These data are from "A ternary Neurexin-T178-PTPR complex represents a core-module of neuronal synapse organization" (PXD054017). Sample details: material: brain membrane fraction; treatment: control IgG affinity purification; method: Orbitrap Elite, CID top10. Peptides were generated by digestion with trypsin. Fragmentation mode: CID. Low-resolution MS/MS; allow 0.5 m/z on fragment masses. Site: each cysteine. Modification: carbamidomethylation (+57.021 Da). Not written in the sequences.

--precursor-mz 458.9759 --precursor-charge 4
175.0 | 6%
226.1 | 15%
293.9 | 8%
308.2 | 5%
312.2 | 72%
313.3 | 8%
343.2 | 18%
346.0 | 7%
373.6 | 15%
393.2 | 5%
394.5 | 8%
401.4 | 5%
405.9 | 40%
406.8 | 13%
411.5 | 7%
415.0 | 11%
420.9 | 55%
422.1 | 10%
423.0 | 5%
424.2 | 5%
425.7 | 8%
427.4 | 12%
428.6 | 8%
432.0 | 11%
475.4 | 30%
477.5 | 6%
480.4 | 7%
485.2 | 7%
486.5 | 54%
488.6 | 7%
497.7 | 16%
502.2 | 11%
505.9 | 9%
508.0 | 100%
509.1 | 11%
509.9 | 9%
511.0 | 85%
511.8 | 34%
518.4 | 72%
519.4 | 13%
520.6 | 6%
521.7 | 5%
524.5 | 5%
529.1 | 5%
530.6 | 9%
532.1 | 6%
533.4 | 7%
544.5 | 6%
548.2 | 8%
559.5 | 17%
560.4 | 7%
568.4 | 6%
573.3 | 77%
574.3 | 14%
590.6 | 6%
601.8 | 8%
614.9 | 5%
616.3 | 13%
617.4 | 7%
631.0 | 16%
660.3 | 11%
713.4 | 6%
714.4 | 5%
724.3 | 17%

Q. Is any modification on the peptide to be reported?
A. Yes, oxidation on M13.

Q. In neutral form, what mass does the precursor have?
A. 1831.874 Da; that is (m/z − 1.00728) times 4.

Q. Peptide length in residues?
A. 16 residues.

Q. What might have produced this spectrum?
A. ARDTEPKPGLHGM(ox)DHR - 99%

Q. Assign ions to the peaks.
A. 508.0 b14+++ | 573.3 b5 | 518.4 y9++ | 312.2 y2 | 420.9 b12+++ or y11+++ | 343.2 b3 | 497.7 y13+++ | 631.0 y11++ | 574.3 y4 | 427.4 y3 | 601.8 b11++ | 533.4 b10++ | 175.0 y1

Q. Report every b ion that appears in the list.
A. b3, b5, b10, b11 and b14.